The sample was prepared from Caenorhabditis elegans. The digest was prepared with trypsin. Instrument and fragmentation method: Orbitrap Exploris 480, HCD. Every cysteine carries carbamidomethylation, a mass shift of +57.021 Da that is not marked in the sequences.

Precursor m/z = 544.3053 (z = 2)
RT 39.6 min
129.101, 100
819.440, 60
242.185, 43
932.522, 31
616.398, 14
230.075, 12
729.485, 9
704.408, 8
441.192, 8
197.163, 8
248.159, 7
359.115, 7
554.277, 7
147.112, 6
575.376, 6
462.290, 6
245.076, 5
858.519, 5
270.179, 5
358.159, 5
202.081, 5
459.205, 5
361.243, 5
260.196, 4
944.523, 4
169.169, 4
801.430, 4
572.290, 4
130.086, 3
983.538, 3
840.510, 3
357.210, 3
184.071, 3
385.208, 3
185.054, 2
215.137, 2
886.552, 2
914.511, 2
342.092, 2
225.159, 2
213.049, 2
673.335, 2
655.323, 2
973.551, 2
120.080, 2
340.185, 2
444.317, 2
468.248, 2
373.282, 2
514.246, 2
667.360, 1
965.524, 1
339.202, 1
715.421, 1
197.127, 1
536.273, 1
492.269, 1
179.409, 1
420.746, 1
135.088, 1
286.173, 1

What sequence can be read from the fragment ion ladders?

Precursor (2+) at m/z 544.3053: neutral mass 1086.596 Da.

For the y series, read from the C-terminus and start from water plus a proton (19.018):
y1 147.112: +128.094 = K
y2 260.196: +113.084 = L/I
y3 373.282: +113.086 = L/I
y4 444.317: +71.035 = A
y6 616.398: +172.081 = perhaps A + T (order unknown)
y7 729.485: +113.087 = L/I
y8 858.519: +129.034 = E
y9 973.551: +115.032 = D
From the final y ion to the whole peptide (MH+): 114.05 = N

b ladder as read from the N-terminus, with a proton (1.007) as the base:
b2 230.075: +229.068 = perhaps D + N (order unknown)
b3 359.115: +129.040 = E

The steps fix NDEL[gap 172.081]ALLK, where a mass stands for residues that they leave open. Any L could be I.

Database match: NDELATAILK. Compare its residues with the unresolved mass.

172.081 = AT (calculated 172.085)
The peptide's calculated mass is 1086.592 Da.

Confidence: confident
Annotated peaks: 147.11 is y1; 260.20 is y2; 373.28 is y3; 444.32 is y4; 616.40 is y6; 729.49 is y7; 858.52 is y8; 973.55 is y9; 230.08 is b2; 359.12 is b3; 129.10 is y1-18; 130.09 is y1-17; 242.19 is y2-18; 840.51 is y8-18; 213.05 is b2-17; 342.09 is b3-17; 202.08 is a2